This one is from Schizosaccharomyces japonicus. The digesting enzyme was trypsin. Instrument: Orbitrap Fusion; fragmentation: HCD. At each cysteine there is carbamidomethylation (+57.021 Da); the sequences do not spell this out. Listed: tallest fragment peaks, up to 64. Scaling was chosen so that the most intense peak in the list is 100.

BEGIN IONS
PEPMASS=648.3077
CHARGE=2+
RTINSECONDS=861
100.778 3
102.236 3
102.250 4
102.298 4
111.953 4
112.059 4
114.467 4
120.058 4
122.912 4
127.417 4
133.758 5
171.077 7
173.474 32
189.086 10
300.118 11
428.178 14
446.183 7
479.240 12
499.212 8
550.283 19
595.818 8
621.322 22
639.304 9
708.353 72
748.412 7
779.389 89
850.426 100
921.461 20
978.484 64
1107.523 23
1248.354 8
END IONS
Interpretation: TSEGAAASAASSASK
Confidence: confident
Formula: C50H86N16O24 | Calculated monoisotopic mass: 1294.6001 Da | Cleavages seen: 9 of 14 | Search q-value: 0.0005
Fragment ions: 171.077 -> b2-H2O; 189.086 -> b2; 300.118 -> b3-H2O; 428.178 -> b5-H2O; 446.183 -> b5; 479.240 -> y5; 499.212 -> b6-H2O; 550.283 -> y6; 621.322 -> y7; 639.304 -> precursor-H2O++; 708.353 -> y8; 779.389 -> y9; 850.426 -> y10; 921.461 -> y11; 978.484 -> y12; 1107.523 -> y13